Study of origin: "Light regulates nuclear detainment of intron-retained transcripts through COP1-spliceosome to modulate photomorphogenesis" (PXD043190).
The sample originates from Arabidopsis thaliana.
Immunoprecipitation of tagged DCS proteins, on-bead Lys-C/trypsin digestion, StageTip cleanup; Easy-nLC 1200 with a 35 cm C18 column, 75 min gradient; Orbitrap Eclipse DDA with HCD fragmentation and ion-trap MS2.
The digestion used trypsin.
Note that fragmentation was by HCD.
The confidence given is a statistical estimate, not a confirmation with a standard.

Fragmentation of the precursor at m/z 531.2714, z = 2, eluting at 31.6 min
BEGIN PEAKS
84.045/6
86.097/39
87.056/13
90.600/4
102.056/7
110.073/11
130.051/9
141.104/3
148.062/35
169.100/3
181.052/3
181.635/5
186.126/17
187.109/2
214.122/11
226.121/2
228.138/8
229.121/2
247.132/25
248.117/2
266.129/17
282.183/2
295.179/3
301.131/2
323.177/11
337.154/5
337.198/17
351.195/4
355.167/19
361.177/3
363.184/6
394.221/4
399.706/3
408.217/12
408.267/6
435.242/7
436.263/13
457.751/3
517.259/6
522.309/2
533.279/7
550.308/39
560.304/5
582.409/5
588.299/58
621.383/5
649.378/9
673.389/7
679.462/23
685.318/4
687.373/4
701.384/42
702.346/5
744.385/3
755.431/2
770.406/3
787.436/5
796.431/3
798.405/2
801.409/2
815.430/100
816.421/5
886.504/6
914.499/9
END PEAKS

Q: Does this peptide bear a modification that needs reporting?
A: No reportable modification.

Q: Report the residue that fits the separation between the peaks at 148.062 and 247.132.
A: The two peaks differ by 99.070; this matches valine (V), residue mass 99.068.

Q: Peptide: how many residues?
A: Its length is 11 residues.

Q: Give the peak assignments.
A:
y1 +E 148.06
y2 +V 247.13
y3 +N 361.18
y8 796.43
b3 +AGH 266.13
b4 +P 363.18
b6 +PG 517.26
b7 +A 588.30
b8 +I 701.38
b8++ 351.20
b9 +N 815.43
b9++ 408.22
b10 +V 914.50
b10++ 457.75
y1-H2O 130.05
y2-H2O 229.12
b3-H2O 248.12
b9-NH3 798.41
b9-NH3++ 399.71
a7 560.30
a8 673.39
a9 787.44
a10 886.50
internal-NV-CO 186.13
internal-NV 214.12
internal-PGA 226.12
internal-IN 228.14
internal-PPGA 323.18
internal-PPGAI 436.26
internal-PPGAIN 550.31
imm(E-H2O) 84.05
imm(L/I) 86.10
imm(N) 87.06
imm(E) 102.06
imm(H) 110.07

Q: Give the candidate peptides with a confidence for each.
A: AGHPPGAINVE
Posterior probability: 0.99

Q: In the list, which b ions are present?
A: b3, b4, b6, b7, b8, b9 and b10.

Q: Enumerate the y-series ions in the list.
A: y1, y2, y3 and y8.